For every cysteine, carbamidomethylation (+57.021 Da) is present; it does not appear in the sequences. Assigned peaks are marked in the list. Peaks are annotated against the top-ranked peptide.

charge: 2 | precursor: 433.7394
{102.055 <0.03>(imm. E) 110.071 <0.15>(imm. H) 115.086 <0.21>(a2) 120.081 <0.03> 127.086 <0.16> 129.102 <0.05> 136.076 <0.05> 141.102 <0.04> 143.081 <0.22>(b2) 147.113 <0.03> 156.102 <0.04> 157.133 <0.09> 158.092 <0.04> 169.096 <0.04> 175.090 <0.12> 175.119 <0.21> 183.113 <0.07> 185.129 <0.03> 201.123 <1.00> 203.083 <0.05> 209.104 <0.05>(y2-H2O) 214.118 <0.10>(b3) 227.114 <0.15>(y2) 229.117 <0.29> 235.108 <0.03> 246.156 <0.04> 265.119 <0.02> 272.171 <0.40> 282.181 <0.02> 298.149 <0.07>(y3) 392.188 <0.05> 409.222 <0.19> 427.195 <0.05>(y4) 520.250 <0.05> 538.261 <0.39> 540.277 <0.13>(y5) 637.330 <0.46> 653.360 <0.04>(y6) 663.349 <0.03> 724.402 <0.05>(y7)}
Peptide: AAALLEAHA
Assignment confidence: almost certain
Mods: none
Elemental formula: C38H63N11O12
Calculated monoisotopic mass: 865.4658 Da
Mass error: -1.8 ppm
Matched intensity: 23%
Bonds covered: 6 of 8
Protein's organism: Cupriavidus metallidurans
Observed mass: 865.464 Da
Order not fixed by the main ion series: H8-A9

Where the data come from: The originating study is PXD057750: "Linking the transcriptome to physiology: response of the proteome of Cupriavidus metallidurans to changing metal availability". Species: Cupriavidus metallidurans CH34. Sample conditions: medium: Tris-buffered mineral salt medium with sodium gluconate. Proteins were cut into peptides with trypsin. Spectra were acquired by HCD fragmentation; the instrument was Orbitrap Exploris 480.